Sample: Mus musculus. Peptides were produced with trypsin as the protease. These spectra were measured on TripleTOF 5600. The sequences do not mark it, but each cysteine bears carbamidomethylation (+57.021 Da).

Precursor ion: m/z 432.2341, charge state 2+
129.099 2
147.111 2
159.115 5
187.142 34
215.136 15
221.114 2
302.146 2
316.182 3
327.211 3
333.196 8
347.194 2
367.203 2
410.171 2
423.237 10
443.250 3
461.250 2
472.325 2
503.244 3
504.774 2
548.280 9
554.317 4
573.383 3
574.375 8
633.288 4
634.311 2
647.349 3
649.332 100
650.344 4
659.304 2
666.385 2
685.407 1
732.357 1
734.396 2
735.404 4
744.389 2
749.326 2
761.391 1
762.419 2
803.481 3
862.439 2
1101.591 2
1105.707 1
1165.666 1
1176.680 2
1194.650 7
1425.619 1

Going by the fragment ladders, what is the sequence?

The precursor at m/z 432.2341, charge 2+, has a neutral mass of 862.454 Da.

Take water plus a proton (19.018) as the start and read the y series from the C-terminus:
y1 147.111: +128.093 = K
y2 333.196: +186.085 = W
y3 461.250: +128.054 = Q
y4 548.280: +87.030 = S
y5 649.332: +101.052 = T
y6 762.419: +113.087 = L/I
Last y ion to MH+: 101.04 = T

From a start of one proton (1.007), the b ions read from the N-terminal end:
b2 215.136: +214.129 = maybe L/I + T; order not shown
b3 316.182: +101.046 = T

The spectrum matches TITSQWK, whose calculated mass is 862.455 Da. Note that the steps do not separate L from I.

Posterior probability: 99%
Labelled peaks:
ion	m/z
y(1)	147.111
a(2)	187.142
b(2)	215.136
b(3)	316.182
y(2)	333.196
parent-H2O^2	423.237
y(3)	461.250
y(4)	548.280
y(5)	649.332
y(6)	762.419